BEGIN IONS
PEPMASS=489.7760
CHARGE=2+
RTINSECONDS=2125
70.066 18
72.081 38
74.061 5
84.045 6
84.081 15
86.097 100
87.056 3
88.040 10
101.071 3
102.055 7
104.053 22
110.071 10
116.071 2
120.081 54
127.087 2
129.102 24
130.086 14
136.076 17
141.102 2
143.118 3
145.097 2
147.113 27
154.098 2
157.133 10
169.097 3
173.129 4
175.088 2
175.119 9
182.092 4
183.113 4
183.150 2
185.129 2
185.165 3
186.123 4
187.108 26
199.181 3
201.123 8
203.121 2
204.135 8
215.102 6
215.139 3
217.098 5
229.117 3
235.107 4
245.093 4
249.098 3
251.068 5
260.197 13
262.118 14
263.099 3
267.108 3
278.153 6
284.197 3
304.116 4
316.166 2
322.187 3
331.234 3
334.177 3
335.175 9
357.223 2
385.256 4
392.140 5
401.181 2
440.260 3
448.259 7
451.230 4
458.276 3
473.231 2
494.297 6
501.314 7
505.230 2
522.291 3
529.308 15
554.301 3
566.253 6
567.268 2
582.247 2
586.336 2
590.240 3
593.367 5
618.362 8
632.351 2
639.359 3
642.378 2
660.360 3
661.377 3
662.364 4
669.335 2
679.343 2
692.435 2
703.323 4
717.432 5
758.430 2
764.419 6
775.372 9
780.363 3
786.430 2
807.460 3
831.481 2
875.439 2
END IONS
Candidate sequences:
#1 FNVGIIMGK [0.99]
Error: +0.6 ppm
Intensity explained: 53%
Backbone bonds with an ion: 7 of 8
Protein: Probable glutamine--tRNA ligase (PMEA_00017795, A0AAU9X4Y1)
Residues the ladder does not order: G4-I5
Marked peaks:
- 147.113: y1
- 204.135: y2
- 335.175: y3
- 448.259: y4
- 618.362: y6
- 717.432: y7
- 831.481: y8
- 262.118: b2
- 129.102: y1-H2O
- 130.086: y1-NH3
- 186.123: y2-H2O
- 187.108: y2-NH3
- 245.093: b2-NH3
- 401.181: b4-NH3
- 284.197: int(GII)
- 72.081: imm(V)
- 84.081: imm(K-NH3)
- 86.097: imm(L/I)
- 87.056: imm(N)
- 104.053: imm(M)
- 120.081: imm(F)

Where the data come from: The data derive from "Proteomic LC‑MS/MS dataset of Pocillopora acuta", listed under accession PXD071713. The sample derives from Pocillopora acuta. Experimental condition: material: whole larvae (pool of 10); time: planula larva. Protein digestion was performed with trypsin. Setup: Q Exactive HF, HCD.